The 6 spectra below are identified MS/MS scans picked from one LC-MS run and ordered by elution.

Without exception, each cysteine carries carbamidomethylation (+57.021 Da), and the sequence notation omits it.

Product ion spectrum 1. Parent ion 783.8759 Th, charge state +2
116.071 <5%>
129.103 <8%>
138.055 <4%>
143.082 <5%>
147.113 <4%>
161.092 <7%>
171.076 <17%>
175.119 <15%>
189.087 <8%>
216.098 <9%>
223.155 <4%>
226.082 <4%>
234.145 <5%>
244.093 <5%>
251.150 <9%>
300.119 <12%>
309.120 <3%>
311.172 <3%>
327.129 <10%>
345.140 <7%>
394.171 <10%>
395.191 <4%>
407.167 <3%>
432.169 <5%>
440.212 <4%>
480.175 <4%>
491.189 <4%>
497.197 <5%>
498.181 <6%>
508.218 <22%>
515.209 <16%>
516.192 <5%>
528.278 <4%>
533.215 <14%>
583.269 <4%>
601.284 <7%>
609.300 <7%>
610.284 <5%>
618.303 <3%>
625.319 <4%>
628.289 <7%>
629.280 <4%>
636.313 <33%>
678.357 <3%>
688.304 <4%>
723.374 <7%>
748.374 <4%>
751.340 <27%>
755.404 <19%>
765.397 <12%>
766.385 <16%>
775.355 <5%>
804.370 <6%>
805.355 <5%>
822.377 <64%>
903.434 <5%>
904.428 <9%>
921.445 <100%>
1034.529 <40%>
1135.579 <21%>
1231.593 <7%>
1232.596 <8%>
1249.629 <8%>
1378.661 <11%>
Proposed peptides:
  STENTIVADKNCSK 0.99
Calculated monoisotopic mass: 1565.7355 Da
Cleavages seen: 12 of 13
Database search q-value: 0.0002
Peak annotations:
116.071 <5%> = ?
129.103 <8%> = y1-H2O+
138.055 <4%> = ?
143.082 <5%> = ?
147.113 <4%> = y1+
161.092 <7%> = a2+
171.076 <17%> = b2-H2O+
175.119 <15%> = ?
189.087 <8%> = b2+
216.098 <9%> = internal NT
223.155 <4%> = ?
226.082 <4%> = internal EN-H2O
234.145 <5%> = y2+
244.093 <5%> = internal EN
251.150 <9%> = ?
300.119 <12%> = b3-H2O+
309.120 <3%> = ?
311.172 <3%> = ?
327.129 <10%> = internal TEN-H2O
345.140 <7%> = internal TEN
394.171 <10%> = y3+
395.191 <4%> = ?
407.167 <3%> = ?
432.169 <5%> = b4+
440.212 <4%> = ?
480.175 <4%> = ?
491.189 <4%> = y4-NH3+
497.197 <5%> = ?
498.181 <6%> = ?
508.218 <22%> = y4+
515.209 <16%> = b5-H2O+
516.192 <5%> = b5-NH3+
528.278 <4%> = ?
533.215 <14%> = b5+
583.269 <4%> = ?
601.284 <7%> = ?
609.300 <7%> = ?
610.284 <5%> = ?
618.303 <3%> = y5-H2O+
625.319 <4%> = y11++
628.289 <7%> = b6-H2O+
629.280 <4%> = b6-NH3+
636.313 <33%> = y5+
678.357 <3%> = ?
688.304 <4%> = ?
723.374 <7%> = ?
748.374 <4%> = ?
751.340 <27%> = y6+
755.404 <19%> = ?
765.397 <12%> = ?
766.385 <16%> = ?
775.355 <5%> = prec-NH3++
804.370 <6%> = y7-H2O+
805.355 <5%> = y7-NH3+
822.377 <64%> = y7+
903.434 <5%> = y8-H2O+
904.428 <9%> = ?
921.445 <100%> = y8+
1034.529 <40%> = y9+
1135.579 <21%> = y10+
1231.593 <7%> = ?
1232.596 <8%> = y11-NH3+
1249.629 <8%> = y11+
1378.661 <11%> = y12+

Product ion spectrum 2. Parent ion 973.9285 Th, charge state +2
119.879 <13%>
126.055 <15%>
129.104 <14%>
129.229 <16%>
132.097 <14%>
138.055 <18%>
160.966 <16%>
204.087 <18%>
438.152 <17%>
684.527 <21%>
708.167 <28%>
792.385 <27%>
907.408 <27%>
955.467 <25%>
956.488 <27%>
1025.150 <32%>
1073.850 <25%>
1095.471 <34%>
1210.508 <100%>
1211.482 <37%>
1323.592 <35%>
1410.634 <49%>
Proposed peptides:
  YGSTQSLDSTDESTNVSR 0.90
Calculated monoisotopic mass: 1945.8501 Da
Cleavages seen: 6 of 17
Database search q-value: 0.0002
Peak annotations:
119.879 <13%> = ?
126.055 <15%> = ?
129.104 <14%> = ?
129.229 <16%> = ?
132.097 <14%> = ?
138.055 <18%> = ?
160.966 <16%> = ?
204.087 <18%> = ?
438.152 <17%> = ?
684.527 <21%> = ?
708.167 <28%> = ?
792.385 <27%> = y7+
907.408 <27%> = y8+
955.467 <25%> = ?
956.488 <27%> = ?
1025.150 <32%> = ?
1073.850 <25%> = ?
1095.471 <34%> = y10+
1210.508 <100%> = y11+
1211.482 <37%> = ?
1323.592 <35%> = y12+
1410.634 <49%> = y13+

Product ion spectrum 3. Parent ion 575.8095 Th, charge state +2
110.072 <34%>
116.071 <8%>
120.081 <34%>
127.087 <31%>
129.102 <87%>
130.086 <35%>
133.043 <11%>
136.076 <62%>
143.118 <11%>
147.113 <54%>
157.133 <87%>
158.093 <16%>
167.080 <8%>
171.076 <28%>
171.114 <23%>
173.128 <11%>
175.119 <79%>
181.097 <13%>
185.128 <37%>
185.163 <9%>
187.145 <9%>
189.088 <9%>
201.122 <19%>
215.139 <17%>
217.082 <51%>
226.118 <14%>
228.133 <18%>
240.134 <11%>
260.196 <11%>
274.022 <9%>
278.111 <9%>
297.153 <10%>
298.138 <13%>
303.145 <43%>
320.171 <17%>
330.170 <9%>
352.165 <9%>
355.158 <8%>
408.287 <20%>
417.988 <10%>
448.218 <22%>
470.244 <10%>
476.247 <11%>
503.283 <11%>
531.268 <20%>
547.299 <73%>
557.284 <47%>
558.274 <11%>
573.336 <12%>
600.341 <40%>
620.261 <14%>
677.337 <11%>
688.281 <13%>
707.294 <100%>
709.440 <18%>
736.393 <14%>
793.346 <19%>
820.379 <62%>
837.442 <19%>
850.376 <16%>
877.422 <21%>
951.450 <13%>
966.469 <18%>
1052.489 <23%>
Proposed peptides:
  ALETYNQAIK 0.99
Calculated monoisotopic mass: 1149.6030 Da
Cleavages seen: 7 of 9
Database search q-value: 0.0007
Peak annotations:
110.072 <34%> = ?
116.071 <8%> = ?
120.081 <34%> = ?
127.087 <31%> = ?
129.102 <87%> = y1-H2O+
130.086 <35%> = y1-NH3+
133.043 <11%> = ?
136.076 <62%> = Imm-Y
143.118 <11%> = ?
147.113 <54%> = y1+
157.133 <87%> = a2+
158.093 <16%> = ?
167.080 <8%> = ?
171.076 <28%> = ?
171.114 <23%> = ?
173.128 <11%> = ?
175.119 <79%> = ?
181.097 <13%> = ?
185.128 <37%> = b2+
185.163 <9%> = ?
187.145 <9%> = ?
189.088 <9%> = ?
201.122 <19%> = ?
215.139 <17%> = ?
217.082 <51%> = ?
226.118 <14%> = ?
228.133 <18%> = ?
240.134 <11%> = ?
260.196 <11%> = y2+
274.022 <9%> = ?
278.111 <9%> = ?
297.153 <10%> = ?
298.138 <13%> = ?
303.145 <43%> = ?
320.171 <17%> = ?
330.170 <9%> = ?
352.165 <9%> = ?
355.158 <8%> = ?
408.287 <20%> = ?
417.988 <10%> = ?
448.218 <22%> = ?
470.244 <10%> = ?
476.247 <11%> = ?
503.283 <11%> = ?
531.268 <20%> = ?
547.299 <73%> = ?
557.284 <47%> = ?
558.274 <11%> = ?
573.336 <12%> = y5+
600.341 <40%> = ?
620.261 <14%> = ?
677.337 <11%> = ?
688.281 <13%> = ?
707.294 <100%> = ?
709.440 <18%> = ?
736.393 <14%> = y6+
793.346 <19%> = ?
820.379 <62%> = b7+
837.442 <19%> = y7+
850.376 <16%> = ?
877.422 <21%> = ?
951.450 <13%> = ?
966.469 <18%> = ?
1052.489 <23%> = ?

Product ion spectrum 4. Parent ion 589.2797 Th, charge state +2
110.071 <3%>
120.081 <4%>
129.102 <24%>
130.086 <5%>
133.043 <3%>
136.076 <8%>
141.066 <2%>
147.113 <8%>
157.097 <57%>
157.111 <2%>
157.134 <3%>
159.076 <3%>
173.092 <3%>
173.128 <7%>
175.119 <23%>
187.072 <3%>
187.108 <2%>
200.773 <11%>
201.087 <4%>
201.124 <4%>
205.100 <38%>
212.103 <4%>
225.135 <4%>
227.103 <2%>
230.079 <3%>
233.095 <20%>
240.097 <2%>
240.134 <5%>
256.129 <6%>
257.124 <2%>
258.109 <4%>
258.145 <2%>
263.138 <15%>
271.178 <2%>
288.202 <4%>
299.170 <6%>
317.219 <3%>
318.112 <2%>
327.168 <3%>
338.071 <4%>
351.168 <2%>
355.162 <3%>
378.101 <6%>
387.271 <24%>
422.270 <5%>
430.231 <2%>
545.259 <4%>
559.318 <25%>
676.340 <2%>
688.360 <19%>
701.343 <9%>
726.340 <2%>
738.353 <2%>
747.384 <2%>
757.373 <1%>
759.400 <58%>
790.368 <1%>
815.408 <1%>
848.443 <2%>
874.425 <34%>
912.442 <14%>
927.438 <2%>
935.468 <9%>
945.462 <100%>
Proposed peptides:
  TMADAEGDVLR 0.99
Calculated monoisotopic mass: 1176.5445 Da
Cleavages seen: 8 of 10
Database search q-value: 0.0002
Peak annotations:
110.071 <3%> = ?
120.081 <4%> = ?
129.102 <24%> = ?
130.086 <5%> = ?
133.043 <3%> = ?
136.076 <8%> = ?
141.066 <2%> = ?
147.113 <8%> = ?
157.097 <57%> = ?
157.111 <2%> = ?
157.134 <3%> = ?
159.076 <3%> = internal AD-CO
173.092 <3%> = internal AE-CO
173.128 <7%> = ?
175.119 <23%> = y1+
187.072 <3%> = internal AD
187.108 <2%> = ?
200.773 <11%> = ?
201.087 <4%> = internal AE
201.124 <4%> = ?
205.100 <38%> = a2+
212.103 <4%> = ?
225.135 <4%> = ?
227.103 <2%> = ?
230.079 <3%> = ?
233.095 <20%> = b2+
240.097 <2%> = ?
240.134 <5%> = ?
256.129 <6%> = ?
257.124 <2%> = ?
258.109 <4%> = internal ADA
258.145 <2%> = ?
263.138 <15%> = ?
271.178 <2%> = y2-NH3+
288.202 <4%> = y2+
299.170 <6%> = ?
317.219 <3%> = ?
318.112 <2%> = internal MAD
327.168 <3%> = ?
338.071 <4%> = ?
351.168 <2%> = ?
355.162 <3%> = ?
378.101 <6%> = ?
387.271 <24%> = y3+
422.270 <5%> = ?
430.231 <2%> = ?
545.259 <4%> = ?
559.318 <25%> = y5+
676.340 <2%> = ?
688.360 <19%> = y6+
701.343 <9%> = ?
726.340 <2%> = ?
738.353 <2%> = ?
747.384 <2%> = ?
757.373 <1%> = ?
759.400 <58%> = y7+
790.368 <1%> = ?
815.408 <1%> = ?
848.443 <2%> = ?
874.425 <34%> = y8+
912.442 <14%> = ?
927.438 <2%> = ?
935.468 <9%> = ?
945.462 <100%> = y9+

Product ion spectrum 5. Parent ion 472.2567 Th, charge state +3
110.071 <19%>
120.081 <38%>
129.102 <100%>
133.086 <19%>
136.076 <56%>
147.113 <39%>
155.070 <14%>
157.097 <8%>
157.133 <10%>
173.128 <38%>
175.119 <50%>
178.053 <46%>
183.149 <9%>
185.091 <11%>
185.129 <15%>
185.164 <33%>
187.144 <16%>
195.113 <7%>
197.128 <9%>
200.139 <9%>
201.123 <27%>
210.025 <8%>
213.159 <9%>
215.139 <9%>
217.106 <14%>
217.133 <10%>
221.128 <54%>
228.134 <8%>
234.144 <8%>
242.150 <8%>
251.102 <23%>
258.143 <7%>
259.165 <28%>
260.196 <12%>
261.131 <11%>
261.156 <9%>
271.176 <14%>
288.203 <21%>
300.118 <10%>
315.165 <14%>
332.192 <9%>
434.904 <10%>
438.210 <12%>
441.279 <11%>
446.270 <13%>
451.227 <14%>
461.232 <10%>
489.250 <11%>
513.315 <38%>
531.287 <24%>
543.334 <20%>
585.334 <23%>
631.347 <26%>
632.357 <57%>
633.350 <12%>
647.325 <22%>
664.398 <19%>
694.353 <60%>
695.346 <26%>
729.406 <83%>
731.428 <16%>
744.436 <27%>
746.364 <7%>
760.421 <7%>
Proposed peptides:
  KLAQVEGDLEANK 0.90
Calculated monoisotopic mass: 1413.7464 Da
Cleavages seen: 7 of 12
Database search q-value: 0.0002
Peak annotations:
110.071 <19%> = ?
120.081 <38%> = ?
129.102 <100%> = y1-H2O+
133.086 <19%> = ?
136.076 <56%> = ?
147.113 <39%> = y1+
155.070 <14%> = ?
157.097 <8%> = ?
157.133 <10%> = ?
173.128 <38%> = ?
175.119 <50%> = ?
178.053 <46%> = ?
183.149 <9%> = ?
185.091 <11%> = ?
185.129 <15%> = ?
185.164 <33%> = ?
187.144 <16%> = ?
195.113 <7%> = ?
197.128 <9%> = ?
200.139 <9%> = ?
201.123 <27%> = ?
210.025 <8%> = ?
213.159 <9%> = ?
215.139 <9%> = ?
217.106 <14%> = ?
217.133 <10%> = ?
221.128 <54%> = ?
228.134 <8%> = ?
234.144 <8%> = ?
242.150 <8%> = ?
251.102 <23%> = ?
258.143 <7%> = ?
259.165 <28%> = ?
260.196 <12%> = ?
261.131 <11%> = ?
261.156 <9%> = y2+
271.176 <14%> = ?
288.203 <21%> = ?
300.118 <10%> = ?
315.165 <14%> = y3-NH3+
332.192 <9%> = y3+
434.904 <10%> = ?
438.210 <12%> = y8++
441.279 <11%> = b4+
446.270 <13%> = ?
451.227 <14%> = ?
461.232 <10%> = y4+
489.250 <11%> = ?
513.315 <38%> = ?
531.287 <24%> = ?
543.334 <20%> = ?
585.334 <23%> = ?
631.347 <26%> = ?
632.357 <57%> = ?
633.350 <12%> = ?
647.325 <22%> = ?
664.398 <19%> = ?
694.353 <60%> = ?
695.346 <26%> = ?
729.406 <83%> = ?
731.428 <16%> = ?
744.436 <27%> = ?
746.364 <7%> = y7+
760.421 <7%> = ?

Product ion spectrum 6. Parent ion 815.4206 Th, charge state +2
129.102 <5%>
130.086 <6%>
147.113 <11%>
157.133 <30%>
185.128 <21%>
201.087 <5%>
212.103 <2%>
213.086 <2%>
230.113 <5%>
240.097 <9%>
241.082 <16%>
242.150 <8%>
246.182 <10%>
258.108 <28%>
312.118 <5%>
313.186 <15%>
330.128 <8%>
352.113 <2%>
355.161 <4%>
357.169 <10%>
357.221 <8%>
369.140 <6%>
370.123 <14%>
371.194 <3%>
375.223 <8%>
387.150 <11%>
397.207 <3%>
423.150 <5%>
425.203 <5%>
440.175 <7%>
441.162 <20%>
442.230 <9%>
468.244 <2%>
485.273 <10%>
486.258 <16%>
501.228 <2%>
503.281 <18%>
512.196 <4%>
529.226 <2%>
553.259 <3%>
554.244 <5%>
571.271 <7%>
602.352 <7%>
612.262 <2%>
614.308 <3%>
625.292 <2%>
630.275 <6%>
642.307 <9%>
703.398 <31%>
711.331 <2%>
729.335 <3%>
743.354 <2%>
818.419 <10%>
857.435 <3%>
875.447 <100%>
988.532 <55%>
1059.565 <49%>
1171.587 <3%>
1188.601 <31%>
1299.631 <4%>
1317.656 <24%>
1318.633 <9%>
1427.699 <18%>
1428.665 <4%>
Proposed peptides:
  ALQEEALGDTVQEVK 0.99
Calculated monoisotopic mass: 1628.8257 Da
Cleavages seen: 13 of 14
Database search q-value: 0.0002
Peak annotations:
129.102 <5%> = y1-H2O+
130.086 <6%> = y1-NH3+
147.113 <11%> = y1+
157.133 <30%> = a2+
185.128 <21%> = b2+
201.087 <5%> = internal EA
212.103 <2%> = ?
213.086 <2%> = ?
230.113 <5%> = internal QE-CO
240.097 <9%> = internal QE-H2O
241.082 <16%> = ?
242.150 <8%> = internal LQ
246.182 <10%> = y2+
258.108 <28%> = internal QE
312.118 <5%> = internal EEA-H2O
313.186 <15%> = b3+
330.128 <8%> = internal EEA
352.113 <2%> = ?
355.161 <4%> = ?
357.169 <10%> = ?
357.221 <8%> = ?
369.140 <6%> = internal QEE-H2O
370.123 <14%> = ?
371.194 <3%> = internal LQE
375.223 <8%> = y3+
387.150 <11%> = internal QEE
397.207 <3%> = ?
423.150 <5%> = ?
425.203 <5%> = b4-NH3+
440.175 <7%> = ?
441.162 <20%> = ?
442.230 <9%> = b4+
468.244 <2%> = ?
485.273 <10%> = y4-H2O+
486.258 <16%> = y4-NH3+
501.228 <2%> = ?
503.281 <18%> = y4+
512.196 <4%> = ?
529.226 <2%> = ?
553.259 <3%> = b5-H2O+
554.244 <5%> = b5-NH3+
571.271 <7%> = b5+
602.352 <7%> = y5+
612.262 <2%> = ?
614.308 <3%> = ?
625.292 <2%> = ?
630.275 <6%> = ?
642.307 <9%> = b6+
703.398 <31%> = y6+
711.331 <2%> = ?
729.335 <3%> = ?
743.354 <2%> = ?
818.419 <10%> = y7+
857.435 <3%> = y8-H2O+
875.447 <100%> = y8+
988.532 <55%> = y9+
1059.565 <49%> = y10+
1171.587 <3%> = y11-NH3+
1188.601 <31%> = y11+
1299.631 <4%> = y12-H2O+
1317.656 <24%> = y12+
1318.633 <9%> = ?
1427.699 <18%> = y13-H2O+
1428.665 <4%> = ?

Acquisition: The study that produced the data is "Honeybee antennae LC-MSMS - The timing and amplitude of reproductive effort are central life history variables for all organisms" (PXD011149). The specimen is from Apis mellifera. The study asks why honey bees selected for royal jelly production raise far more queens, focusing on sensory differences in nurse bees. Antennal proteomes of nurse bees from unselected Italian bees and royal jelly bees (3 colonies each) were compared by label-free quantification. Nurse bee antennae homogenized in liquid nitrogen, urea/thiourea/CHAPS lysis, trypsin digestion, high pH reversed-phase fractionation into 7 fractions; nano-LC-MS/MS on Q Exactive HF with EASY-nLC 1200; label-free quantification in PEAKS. The proteins had been digested by trypsin.